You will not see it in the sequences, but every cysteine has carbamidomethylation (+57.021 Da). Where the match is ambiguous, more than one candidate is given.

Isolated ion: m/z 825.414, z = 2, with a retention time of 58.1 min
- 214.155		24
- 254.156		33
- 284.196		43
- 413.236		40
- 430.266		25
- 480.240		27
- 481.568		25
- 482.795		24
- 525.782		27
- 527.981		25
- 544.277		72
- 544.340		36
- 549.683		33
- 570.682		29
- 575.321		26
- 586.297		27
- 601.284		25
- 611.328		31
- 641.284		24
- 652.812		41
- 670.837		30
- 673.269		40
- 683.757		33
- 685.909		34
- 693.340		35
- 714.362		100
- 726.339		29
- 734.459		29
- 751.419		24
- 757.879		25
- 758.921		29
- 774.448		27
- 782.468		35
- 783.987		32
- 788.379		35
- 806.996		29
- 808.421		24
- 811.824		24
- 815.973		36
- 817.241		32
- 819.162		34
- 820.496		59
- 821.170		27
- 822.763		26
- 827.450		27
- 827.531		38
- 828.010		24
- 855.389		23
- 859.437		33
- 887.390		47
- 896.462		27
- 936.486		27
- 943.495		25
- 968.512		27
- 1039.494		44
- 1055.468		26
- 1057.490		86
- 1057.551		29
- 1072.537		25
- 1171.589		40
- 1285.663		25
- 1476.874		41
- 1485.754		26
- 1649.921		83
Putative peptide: GLLTEAELDDIFSVQ, tentative, 55%
Measured neutral mass: 1648.813 Da
Interpreted peaks: 480.240 (y4), 936.486 (y8), 284.196 (b3), 714.362 (b7), 827.450 (b8), 1057.490 (b10), 575.321 (y5-18), 1039.494 (b10-18), 1485.754 (b14-18)

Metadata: The study covers Saccharomyces cerevisiae and Escherichia coli str. K-12 substr. W3110. The study develops a workflow to enrich newly synthesised proteins labelled by BONCAT (azidohomoalanine) using click chemistry and streptavidin affinity capture for metaproteomics. It was tested on a mixture of AHA-labelled E. coli shifted from glucose to lactose and unlabelled yeast. It was then applied to a laboratory biogas reactor community shifted from glucose to ethanol. Sample conditions: extract: newly synthesised protein eluate (amino acid-blocked streptavidin beads). Proteolysis: trypsin. Spectra were acquired on Bruker Daltonics timsTOF series.